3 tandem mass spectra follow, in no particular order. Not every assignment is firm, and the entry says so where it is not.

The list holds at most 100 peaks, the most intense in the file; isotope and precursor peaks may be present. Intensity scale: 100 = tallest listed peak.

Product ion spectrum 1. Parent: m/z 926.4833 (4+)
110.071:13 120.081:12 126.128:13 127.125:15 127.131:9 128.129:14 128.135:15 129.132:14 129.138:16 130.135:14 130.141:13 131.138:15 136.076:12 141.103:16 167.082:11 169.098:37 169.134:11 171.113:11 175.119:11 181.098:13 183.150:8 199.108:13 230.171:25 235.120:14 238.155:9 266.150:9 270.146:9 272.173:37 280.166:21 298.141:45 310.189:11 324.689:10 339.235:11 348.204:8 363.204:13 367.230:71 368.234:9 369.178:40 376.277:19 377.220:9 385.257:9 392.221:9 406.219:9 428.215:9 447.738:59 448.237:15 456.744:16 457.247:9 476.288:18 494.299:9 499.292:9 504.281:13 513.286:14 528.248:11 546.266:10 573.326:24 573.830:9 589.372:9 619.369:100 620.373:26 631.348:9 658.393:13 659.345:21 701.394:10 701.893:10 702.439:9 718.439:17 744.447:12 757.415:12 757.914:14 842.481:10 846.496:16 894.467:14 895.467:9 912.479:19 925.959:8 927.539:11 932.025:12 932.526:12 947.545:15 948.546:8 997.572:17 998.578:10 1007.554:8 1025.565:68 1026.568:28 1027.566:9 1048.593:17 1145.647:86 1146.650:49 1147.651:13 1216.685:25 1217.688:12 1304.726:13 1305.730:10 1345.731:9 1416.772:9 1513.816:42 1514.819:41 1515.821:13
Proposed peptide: (tmt)-HPPSYTLPLS(ph)PVLS(ph)PTLPAEAPTTQVPHLPR (85%); alternatively (tmt)-HPPSYTLPLS(ph)PVLSPT(ph)LPAEAPTTQVPHLPR (10%)
Positional isomers that this scan does not fully resolve.
Backbone bonds with an ion: 18 of 30
Marked peaks under the best match: immonium H 110.071, reporter 126.128, reporter 127.125, reporter 127.131, reporter 128.129, reporter 128.135, reporter 129.132, reporter 129.138, reporter 130.135, reporter 130.141, reporter 131.138, immonium Y 136.076, PA-CO internal 141.103, PA internal 169.098, PT-CO internal 171.113, y1 175.119, PT-H2O internal 181.098, PT internal 199.108, cleaved tag 230.171, PH internal 235.120, APT internal 270.146, y2 272.173, PAE internal 298.141, y5^2 310.189, b4^2 324.689, a1 339.235, PHL internal 348.204, b1 367.230, b1 13C 368.234, PAEA internal 369.178, y3 385.257, b5^2 406.219, PTTQ internal 428.215, b6-H2O^2 447.738, b6-H2O^2 13C 448.237, b6^2 456.744, b6^2 13C 457.247, b7-H2O^2 504.281, b7^2 513.286, y10^2 573.326, y10^2 13C 573.830, y5 619.369, y5 13C 620.373, PPSYTL internal 659.345, b11-H3PO4^2 701.394, b11-H3PO4^2 13C 701.893, y6 718.439, y14^2 757.415, y14^2 13C 757.914, y7 846.496, b6-H2O 894.467, b6-H2O 13C 895.467, b6 912.479, y8 947.545, y8 13C 948.546, a7 997.572, a7 13C 998.578, b7-H2O 1007.554, b7 1025.565, b7 13C 1026.568, b7 13C2 1027.566, y9 1048.593, y10 1145.647, y10 13C 1146.650, y10 13C2 1147.651, y11 1216.685, y11 13C 1217.688, b10-H3PO4 1304.726, b10-H3PO4 13C 1305.730, y12 1345.731, y13 1416.772, y14 1513.816, y14 13C 1514.819, y14 13C2 1515.821

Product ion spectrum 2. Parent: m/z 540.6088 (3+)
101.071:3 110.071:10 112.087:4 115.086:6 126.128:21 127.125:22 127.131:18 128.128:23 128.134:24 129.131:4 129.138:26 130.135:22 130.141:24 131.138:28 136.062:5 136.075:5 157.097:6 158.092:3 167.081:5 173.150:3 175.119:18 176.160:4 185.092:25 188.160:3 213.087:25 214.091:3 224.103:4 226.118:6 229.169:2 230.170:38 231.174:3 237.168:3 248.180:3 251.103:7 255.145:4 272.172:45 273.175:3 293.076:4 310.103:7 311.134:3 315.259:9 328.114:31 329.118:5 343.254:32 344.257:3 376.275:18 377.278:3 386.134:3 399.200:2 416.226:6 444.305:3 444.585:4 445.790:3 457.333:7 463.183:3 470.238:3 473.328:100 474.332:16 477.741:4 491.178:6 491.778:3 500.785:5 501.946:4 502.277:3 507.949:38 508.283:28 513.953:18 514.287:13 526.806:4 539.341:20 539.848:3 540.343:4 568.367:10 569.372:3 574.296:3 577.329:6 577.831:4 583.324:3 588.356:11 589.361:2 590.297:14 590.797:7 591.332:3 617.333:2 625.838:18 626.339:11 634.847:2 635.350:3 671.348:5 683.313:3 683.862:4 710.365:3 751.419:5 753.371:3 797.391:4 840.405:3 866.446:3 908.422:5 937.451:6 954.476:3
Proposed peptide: (tmt)-LPQPSSGRES(ph)PR (99%)
Backbone bonds with an ion: 6 of 11
Marked peaks: immonium Q 101.071, immonium R-NH3 112.087, reporter 126.128, reporter 127.125, reporter 127.131, reporter 128.128, reporter 128.134, reporter 129.131, reporter 129.138, reporter 130.135, reporter 130.141, reporter 131.138, y1-NH3 158.092, y1 175.119, cleaved tag 230.170, cleaved tag 13C 231.174, y2-NH3 255.145, y2 272.172, y2 13C 273.175, a1 315.259, b1 343.254, b1 13C 344.257, y4-H3PO4 470.238, y9-H3PO4^2 477.741, p-H3PO4^3 507.949, p-H3PO4^3 13C 508.283, b8^2 526.806, b3 568.367, b3 13C 569.372, y11-H3PO4^2 590.297, y11-H3PO4^2 13C 590.797, b9^2 591.332, b10-H3PO4^2 625.838, b10-H3PO4^2 13C 626.339, y9-H3PO4 954.476

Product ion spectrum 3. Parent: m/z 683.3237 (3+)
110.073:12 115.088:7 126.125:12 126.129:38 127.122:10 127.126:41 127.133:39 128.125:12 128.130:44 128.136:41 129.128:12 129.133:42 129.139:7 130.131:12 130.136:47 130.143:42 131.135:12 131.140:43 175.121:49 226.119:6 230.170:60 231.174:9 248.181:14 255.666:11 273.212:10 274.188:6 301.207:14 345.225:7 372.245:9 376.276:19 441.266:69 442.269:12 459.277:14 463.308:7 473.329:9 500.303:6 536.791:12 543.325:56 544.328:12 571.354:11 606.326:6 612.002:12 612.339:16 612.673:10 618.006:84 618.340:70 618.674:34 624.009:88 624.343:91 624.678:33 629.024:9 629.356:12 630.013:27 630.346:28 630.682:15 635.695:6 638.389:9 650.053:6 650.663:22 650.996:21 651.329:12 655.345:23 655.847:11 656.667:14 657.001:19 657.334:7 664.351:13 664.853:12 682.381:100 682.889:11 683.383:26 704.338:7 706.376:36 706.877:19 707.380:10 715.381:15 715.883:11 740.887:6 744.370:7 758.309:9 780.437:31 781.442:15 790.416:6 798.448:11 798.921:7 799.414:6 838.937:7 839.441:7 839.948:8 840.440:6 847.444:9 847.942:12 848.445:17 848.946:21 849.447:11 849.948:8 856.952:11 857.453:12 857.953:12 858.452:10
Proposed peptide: (tmt)-AAS(ph)PYSQRPAS(ph)PTAVR (75%); alternatively (tmt)-AASPYS(ph)QRPAS(ph)PTAVR (25%)
Positional isomers that this scan does not fully resolve.
Species: Rattus norvegicus
Marked peaks under the best match: reporter 126.125, reporter 126.129, reporter 127.122, reporter 127.126, reporter 127.133, reporter 128.125, reporter 128.130, reporter 128.136, reporter 129.128, reporter 129.133, reporter 129.139, reporter 130.131, reporter 130.136, reporter 130.143, reporter 131.135, reporter 131.140, y1 175.121, cleaved tag 230.170, cleaved tag 13C 231.174, a1 273.212, y2 274.188, b1 301.207, y3 345.225, b2 372.245, b3-H3PO4 441.266, b3-H3PO4 13C 442.269, b8-H3PO4^2 536.791, y5 543.325, y5 13C 544.328, p-H3PO4^3 650.663, p-H3PO4^3 13C 650.996, p-H3PO4^3 13C2 651.329, b11-H3PO4^2 704.338, y13-H3PO4^2 706.376, y13-H3PO4^2 13C 706.877, y13-H3PO4^2 13C2 707.380, y8-H3PO4 780.437, y8-H3PO4 13C 781.442

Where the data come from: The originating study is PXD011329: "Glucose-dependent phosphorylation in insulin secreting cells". Derived from Rattus norvegicus. The study asks how glucose stimulation changes protein phosphorylation and kinase activity over time in insulin-secreting rat beta-cells. INS-1E cells were exposed to high glucose (16.7 mM) or kept at low glucose (2.5 mM) for 5, 30 and 60 min. Samples were TMT10plex-multiplexed, so each run holds several conditions, and both phospho-enriched and non-enriched fractions were analysed. Protease: trypsin. The experiment used LTQ Orbitrap Elite as its mass spectrometer.